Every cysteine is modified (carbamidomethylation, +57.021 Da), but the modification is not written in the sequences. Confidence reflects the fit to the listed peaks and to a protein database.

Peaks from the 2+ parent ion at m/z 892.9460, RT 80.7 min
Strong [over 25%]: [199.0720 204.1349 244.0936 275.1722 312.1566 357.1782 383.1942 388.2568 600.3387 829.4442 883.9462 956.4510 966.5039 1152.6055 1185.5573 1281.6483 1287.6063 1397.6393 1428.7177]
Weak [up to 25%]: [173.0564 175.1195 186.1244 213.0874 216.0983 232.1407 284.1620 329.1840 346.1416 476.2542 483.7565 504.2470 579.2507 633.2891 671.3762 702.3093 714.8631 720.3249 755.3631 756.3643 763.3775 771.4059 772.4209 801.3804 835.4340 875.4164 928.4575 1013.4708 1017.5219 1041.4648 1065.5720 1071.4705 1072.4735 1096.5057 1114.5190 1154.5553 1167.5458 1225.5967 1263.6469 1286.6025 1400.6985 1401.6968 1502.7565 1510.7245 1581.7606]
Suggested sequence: N[Deamidated]GALFESVHGTAPDIAGK
Certainty: 0.99
PTMs: deamidation on N1 | Theoretical neutral mass: 1783.8741 Da | Mass error: +1.9 ppm | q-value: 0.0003 | Measured neutral mass: 1783.877 Da
Peak annotations: b2 = 173.0564, y2-H2O = 186.1244, y2 = 204.1349, PD internal = 213.0874, a3 = 216.0983, b3 = 244.0936, y3 = 275.1722, a4 = 329.1840, b4 = 357.1782, y4 = 388.2568, a5 = 476.2542, y10++ = 483.7565, b5 = 504.2470, y6 = 600.3387, b6 = 633.2891, y7 = 671.3762, b7-H2O = 702.3093, y14++ = 714.8631, b7 = 720.3249, y15++ = 771.4059, y8 = 772.4209, b8-H2O = 801.3804, y9 = 829.4442, y17++ = 835.4340, precursor-H2O++ = 883.9462, a9 = 928.4575, b9 = 956.4510, y10 = 966.5039, b10 = 1013.4708, y11 = 1065.5720, b11-H2O = 1096.5057, b11 = 1114.5190, y12 = 1152.6055, b12-H2O = 1167.5458, b12 = 1185.5573, y13-H2O = 1263.6469, y13 = 1281.6483, b14 = 1397.6393, y14 = 1428.7177, b15 = 1510.7245, b16 = 1581.7606

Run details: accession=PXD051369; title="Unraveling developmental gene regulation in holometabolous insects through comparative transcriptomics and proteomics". Organism of origin: Bombyx mori. Conditions of this sample: material: whole animal; time: pupa, day 3 post-pupation; stage: pupa. Digested with trypsin. Instrument and fragmentation method: Orbitrap Exploris 480, HCD.